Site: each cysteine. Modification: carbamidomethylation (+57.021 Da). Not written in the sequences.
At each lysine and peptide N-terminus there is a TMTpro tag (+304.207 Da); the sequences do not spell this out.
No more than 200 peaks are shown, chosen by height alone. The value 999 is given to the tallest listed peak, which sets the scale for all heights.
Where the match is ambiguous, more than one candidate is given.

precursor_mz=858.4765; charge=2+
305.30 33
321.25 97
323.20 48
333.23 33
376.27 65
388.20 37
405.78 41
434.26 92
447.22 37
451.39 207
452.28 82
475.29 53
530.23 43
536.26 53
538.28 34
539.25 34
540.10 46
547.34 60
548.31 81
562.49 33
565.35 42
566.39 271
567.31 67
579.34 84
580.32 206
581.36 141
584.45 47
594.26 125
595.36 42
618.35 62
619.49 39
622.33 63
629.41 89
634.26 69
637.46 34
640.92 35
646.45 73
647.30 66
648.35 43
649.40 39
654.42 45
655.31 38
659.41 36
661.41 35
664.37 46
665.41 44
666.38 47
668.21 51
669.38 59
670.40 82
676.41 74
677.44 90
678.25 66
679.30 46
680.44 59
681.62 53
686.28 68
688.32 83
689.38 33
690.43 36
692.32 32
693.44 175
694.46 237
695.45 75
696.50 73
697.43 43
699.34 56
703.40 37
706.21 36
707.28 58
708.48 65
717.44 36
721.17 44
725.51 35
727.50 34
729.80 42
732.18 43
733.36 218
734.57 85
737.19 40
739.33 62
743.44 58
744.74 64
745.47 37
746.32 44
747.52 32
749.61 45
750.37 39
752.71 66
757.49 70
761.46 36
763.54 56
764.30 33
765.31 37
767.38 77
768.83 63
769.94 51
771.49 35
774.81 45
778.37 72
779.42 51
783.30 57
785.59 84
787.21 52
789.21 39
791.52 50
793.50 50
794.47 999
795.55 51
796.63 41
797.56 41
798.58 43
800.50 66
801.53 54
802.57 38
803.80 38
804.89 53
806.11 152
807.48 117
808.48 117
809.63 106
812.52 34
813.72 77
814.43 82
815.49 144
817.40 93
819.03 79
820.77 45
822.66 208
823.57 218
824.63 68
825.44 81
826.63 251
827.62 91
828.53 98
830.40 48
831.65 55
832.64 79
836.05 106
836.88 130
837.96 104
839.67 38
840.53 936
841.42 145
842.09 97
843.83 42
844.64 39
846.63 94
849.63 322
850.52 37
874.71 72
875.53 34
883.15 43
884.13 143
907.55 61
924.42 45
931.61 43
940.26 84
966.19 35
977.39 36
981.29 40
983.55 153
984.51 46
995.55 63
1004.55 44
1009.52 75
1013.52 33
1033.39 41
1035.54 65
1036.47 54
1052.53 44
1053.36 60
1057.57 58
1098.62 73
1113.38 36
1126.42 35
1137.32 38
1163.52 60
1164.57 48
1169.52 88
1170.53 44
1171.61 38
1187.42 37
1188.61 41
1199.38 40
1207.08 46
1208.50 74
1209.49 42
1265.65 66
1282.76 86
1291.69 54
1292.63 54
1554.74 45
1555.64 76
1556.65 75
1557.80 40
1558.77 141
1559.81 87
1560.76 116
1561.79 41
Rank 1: EIADFEQQK
Reliability: highly likely, 90%
Formula: C64[13C]14H124N14[15N]4O24
Calculated monoisotopic mass: 1714.9387 Da
Bond coverage: 7 of 8
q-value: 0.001
Protein: Centrosomal P4.1-associated protein (CPAP, Q9HC77)
Location: 944-952
Taxon: Homo sapiens
Observed mass: 1714.938 Da
Ion assignments:
| m/z | ion |
|---|---|
| 451.39 | y1 |
| 579.34 | y2 |
| 983.55 | y5 |
| 1098.62 | y6 |
| 1169.52 | y7 |
| 1282.76 | y8 |
| 434.26 | b1 |
| 547.34 | b2 |
| 618.35 | b3 |
| 733.36 | b4 |
| 1009.52 | b6 |
| 849.63 | precursor-H2O++ |
| 452.28 | y1 13C |
| 984.51 | y5 13C |
| 1170.53 | y7 13C |

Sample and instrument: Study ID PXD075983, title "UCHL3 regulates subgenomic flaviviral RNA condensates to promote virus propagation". Species of origin: Homo sapiens. Recorded for this sample: strain: HEK293; material: streptavidin pulldown of cell lysate; extract: biotinylated proteins (BASU proximity labelling, streptavidin enrichment); mixed conditions: ZIKV sfRNA-BoxB or control RNA motif, Zika virus or mock infection. Proteolytic enzyme: trypsin. Peptides were fragmented with CID and the spectra were recorded on Q Exactive HF. Expect fragment mass errors of up to 0.5 m/z.